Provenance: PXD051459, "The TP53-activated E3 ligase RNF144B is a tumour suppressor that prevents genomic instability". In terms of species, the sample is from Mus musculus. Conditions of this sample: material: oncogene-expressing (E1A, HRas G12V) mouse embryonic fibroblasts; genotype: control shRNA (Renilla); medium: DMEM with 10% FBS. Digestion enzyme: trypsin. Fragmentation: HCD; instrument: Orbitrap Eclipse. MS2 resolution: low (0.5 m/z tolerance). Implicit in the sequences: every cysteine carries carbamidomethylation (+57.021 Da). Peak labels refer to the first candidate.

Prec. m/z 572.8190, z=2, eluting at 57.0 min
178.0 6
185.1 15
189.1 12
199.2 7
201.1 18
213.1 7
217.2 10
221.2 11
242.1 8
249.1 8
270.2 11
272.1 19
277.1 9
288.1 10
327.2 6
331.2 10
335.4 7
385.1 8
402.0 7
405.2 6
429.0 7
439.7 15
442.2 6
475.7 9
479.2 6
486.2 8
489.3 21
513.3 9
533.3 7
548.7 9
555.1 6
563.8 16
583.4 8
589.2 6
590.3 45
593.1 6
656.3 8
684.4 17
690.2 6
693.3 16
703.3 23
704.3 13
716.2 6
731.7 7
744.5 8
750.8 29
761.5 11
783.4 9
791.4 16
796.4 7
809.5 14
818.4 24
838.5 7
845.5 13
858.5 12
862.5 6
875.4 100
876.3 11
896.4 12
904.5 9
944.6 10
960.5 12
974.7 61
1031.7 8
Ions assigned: 331.2 -> y3 +GVR; 489.3 -> y5 +SA; 590.3 -> y6 +T; 703.3 -> y7 +L; 818.4 -> y8 +D; 875.4 -> y9 +G; 974.7 -> y10 +V; 270.2 -> b3 +GIV; 327.2 -> b4 +G; 442.2 -> b5 +D; 555.1 -> b6 +L; 656.3 -> b7 +T; 796.4 -> b9-H2O; 242.1 -> a3; 563.8 -> parent-H2O++; 704.3 -> y7 M+1; 876.3 -> y9 M+1
Proposed peptide: GIVGDLTSAGVR [0.99]
Modifications: none
Formula: C48H85N15O17
Mass error: -1.2 ppm
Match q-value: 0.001
Protein match: Trifunctional purine biosynthetic protein adenosine-3 (Gart, Q64737)
Protein positions: 81-92
Species: Mus musculus
Stretches of unproven order: G1-I2, S8-A9, G10-R12